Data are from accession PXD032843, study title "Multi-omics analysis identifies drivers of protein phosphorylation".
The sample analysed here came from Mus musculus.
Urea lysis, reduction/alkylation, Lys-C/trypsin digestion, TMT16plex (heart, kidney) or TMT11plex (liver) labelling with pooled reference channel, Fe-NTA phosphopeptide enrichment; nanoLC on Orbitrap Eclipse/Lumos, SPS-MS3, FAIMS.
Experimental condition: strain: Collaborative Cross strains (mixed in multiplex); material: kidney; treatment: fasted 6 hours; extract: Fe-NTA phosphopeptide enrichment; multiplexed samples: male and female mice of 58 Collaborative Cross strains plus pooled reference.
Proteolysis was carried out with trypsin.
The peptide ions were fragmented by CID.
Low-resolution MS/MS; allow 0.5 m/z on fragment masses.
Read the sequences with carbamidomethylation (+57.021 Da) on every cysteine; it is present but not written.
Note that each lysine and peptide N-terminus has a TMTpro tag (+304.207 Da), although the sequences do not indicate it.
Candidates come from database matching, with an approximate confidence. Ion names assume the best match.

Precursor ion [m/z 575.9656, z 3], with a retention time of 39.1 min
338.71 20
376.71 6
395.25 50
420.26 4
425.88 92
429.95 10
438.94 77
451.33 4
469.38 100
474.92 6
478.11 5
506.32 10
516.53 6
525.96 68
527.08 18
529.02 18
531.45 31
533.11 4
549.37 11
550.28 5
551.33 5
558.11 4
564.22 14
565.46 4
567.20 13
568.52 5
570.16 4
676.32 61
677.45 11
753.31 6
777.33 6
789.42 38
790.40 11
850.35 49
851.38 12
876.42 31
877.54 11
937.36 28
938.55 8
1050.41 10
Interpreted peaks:
m/z 338.71: b4++
m/z 376.71: y8-H3PO4++
m/z 395.25: b5++
m/z 420.26: y9-H3PO4++
m/z 425.88: y8++
m/z 438.94: b6++
m/z 469.38: y9++
m/z 506.32: b2
m/z 525.96: y10++
m/z 549.37: a3
m/z 570.16: p-H2O+++
m/z 676.32: b4
m/z 677.45: b4 13C
m/z 753.31: y7
m/z 789.42: b5
m/z 790.40: b5 13C
m/z 850.35: y8
m/z 851.38: y8 13C
m/z 876.42: b6
m/z 877.54: b6 13C
m/z 937.36: y9
m/z 938.55: y9 13C
m/z 1050.41: y10
Suggested sequence: SNAVISPGS[Phospho]PSLGR, fairly high, 90%
Monoisotopic mass: 1724.8783 Da
Cleavages seen: 5 of 13
Protein match: Tensin-1 (Tns1, E9Q0S6)
Residues: 1443-1456
Observed mass: 1724.875 Da
Specificity: one end was not made by the enzyme
Residues whose order the peaks leave open: S1-N2, A3-V4, G8-R14